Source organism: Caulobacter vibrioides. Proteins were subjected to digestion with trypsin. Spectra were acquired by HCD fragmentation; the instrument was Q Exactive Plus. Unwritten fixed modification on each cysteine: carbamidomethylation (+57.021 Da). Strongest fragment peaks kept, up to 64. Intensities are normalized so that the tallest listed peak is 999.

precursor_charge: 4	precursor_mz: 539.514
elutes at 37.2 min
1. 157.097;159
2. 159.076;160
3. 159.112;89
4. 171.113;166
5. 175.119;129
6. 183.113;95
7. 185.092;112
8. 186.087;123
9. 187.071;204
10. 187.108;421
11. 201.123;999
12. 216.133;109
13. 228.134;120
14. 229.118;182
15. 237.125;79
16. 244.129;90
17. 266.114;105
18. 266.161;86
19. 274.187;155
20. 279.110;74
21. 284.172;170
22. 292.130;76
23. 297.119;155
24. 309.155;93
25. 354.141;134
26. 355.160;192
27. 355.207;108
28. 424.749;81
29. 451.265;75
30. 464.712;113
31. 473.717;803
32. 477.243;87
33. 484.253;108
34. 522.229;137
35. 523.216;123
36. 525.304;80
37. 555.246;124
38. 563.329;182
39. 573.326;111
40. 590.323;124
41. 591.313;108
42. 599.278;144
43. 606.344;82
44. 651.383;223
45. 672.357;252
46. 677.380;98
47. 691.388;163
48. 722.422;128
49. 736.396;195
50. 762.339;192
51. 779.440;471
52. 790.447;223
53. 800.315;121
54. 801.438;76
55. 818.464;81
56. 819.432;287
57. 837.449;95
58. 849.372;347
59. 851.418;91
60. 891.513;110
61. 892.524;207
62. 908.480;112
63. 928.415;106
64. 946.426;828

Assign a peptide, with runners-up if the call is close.
* DLSKVEFVGAYPSYDEAHK - almost certain

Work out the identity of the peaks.
int. VG 157.097
int. PS 185.092
a2+ 201.123
int. SK 216.133
int. VGA 228.134
b2+ 229.118
y2-H2O+ 266.161
y2+ 284.172
int. GAY 292.130
y3+ 355.207
y8-H2O++ 464.712
y8++ 473.717
y4+ 484.253
b5-H2O+ 525.304
y9++ 555.246
y5+ 599.278
b6+ 672.357
y6+ 762.339
b7+ 819.432
y7+ 849.372
y8-H2O+ 928.415
y8+ 946.426

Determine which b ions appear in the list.
b2, b6 and b7.

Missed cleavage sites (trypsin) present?
1, on the C-terminal side of K4.